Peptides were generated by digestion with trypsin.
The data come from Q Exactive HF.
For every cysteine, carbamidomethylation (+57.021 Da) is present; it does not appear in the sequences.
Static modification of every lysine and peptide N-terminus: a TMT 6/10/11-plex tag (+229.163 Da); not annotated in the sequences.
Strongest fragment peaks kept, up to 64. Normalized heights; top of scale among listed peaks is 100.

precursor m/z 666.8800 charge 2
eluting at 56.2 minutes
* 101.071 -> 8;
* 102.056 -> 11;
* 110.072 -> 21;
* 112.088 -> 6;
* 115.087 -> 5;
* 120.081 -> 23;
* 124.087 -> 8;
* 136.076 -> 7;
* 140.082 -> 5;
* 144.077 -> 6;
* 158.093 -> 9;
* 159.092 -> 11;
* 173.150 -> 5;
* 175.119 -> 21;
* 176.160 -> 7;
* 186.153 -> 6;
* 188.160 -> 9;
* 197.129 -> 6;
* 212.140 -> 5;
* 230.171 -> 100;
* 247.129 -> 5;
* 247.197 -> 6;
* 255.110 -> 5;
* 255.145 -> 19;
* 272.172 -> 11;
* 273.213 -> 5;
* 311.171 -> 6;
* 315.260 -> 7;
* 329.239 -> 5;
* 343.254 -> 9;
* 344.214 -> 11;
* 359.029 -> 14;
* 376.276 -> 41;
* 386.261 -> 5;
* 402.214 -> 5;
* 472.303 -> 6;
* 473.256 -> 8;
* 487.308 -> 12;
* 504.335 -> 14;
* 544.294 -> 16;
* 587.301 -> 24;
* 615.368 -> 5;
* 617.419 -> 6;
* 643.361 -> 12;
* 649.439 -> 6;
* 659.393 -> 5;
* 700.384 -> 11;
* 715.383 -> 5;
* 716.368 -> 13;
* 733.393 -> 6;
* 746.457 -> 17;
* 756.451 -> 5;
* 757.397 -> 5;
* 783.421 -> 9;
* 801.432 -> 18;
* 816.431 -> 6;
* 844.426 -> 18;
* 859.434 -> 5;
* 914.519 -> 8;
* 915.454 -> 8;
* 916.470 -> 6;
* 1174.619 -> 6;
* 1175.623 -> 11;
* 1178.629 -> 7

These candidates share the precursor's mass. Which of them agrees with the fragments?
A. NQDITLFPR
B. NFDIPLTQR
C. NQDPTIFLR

The answer is NQDITLFPR, option A. In terms of matched b and y ions, the counts are 8 for A, 3 for B and 4 for C.

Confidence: secure
Marked peaks: {"101.071": "imm(Q)", "112.088": "imm(R-NH3)", "120.081": "imm(F)", "158.093": "y1-NH3", "175.119": "y1", "230.171": "intact tag", "255.145": "y2-NH3", "272.172": "y2", "344.214": "b1", "402.214": "y3-NH3", "587.301": "b3", "615.368": "y5-H2O", "700.384": "b4", "746.457": "y6", "783.421": "b5-H2O", "801.432": "b5", "914.519": "b6"}